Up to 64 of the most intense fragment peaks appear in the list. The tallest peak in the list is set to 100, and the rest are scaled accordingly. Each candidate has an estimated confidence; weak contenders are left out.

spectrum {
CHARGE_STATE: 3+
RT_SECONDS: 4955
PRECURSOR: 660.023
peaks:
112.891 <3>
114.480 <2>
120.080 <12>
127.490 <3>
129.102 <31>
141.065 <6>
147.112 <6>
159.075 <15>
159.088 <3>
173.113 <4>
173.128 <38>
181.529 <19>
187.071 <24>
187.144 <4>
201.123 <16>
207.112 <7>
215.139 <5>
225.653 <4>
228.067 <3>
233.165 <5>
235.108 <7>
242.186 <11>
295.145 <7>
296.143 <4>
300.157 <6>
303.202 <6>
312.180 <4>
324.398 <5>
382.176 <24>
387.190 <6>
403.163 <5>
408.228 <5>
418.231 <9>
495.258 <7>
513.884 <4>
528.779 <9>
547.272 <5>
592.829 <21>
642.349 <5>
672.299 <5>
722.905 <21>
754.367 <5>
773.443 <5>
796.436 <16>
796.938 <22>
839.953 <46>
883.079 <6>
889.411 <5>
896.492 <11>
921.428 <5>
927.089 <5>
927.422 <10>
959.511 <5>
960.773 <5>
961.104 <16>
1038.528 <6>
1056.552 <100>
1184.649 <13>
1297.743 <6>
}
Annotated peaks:
* 120.080 = F immonium
* 129.102 = y1-H2O+
* 147.112 = y1+
* 159.075 = a2+
* 173.128 = internal IS-CO
* 187.071 = b2+
* 201.123 = internal IS
* 207.112 = internal SF-CO
* 235.108 = internal SF
* 242.186 = internal LK
* 295.145 = internal FF
* 300.157 = b3+
* 303.202 = y3+
* 382.176 = internal SFF
* 387.190 = b4+
* 408.228 = internal FFL
* 418.231 = y4+
* 495.258 = internal ISFF
* 528.779 = y10++
* 547.272 = y5+
* 592.829 = y11++
* 642.349 = y6-H2O+
* 722.905 = y13++
* 773.443 = y7+
* 796.436 = y14++
* 796.938 = y14++ isotope
* 839.953 = y15++
* 896.492 = y16++
* 959.511 = y9+
* 1038.528 = y10-H2O+
* 1056.552 = y10+
* 1184.649 = y11+
* 1297.743 = y12+
Top candidate: GEISFFLKPGEILEDGVK, probability 0.99
Monoisotopic mass: 1977.0459 Da
Matched intensity: 78%
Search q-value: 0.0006
Measured neutral mass: 1977.047 Da

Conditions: Biological source: Lepeophtheirus salmonis. The sample: material: cement (egg string material); time: adult female; extract: SDS-PAGE gel band at 100 kDa. Digestion protease: trypsin. Mass spectrometer: Orbitrap Eclipse. Fragmentation method: HCD.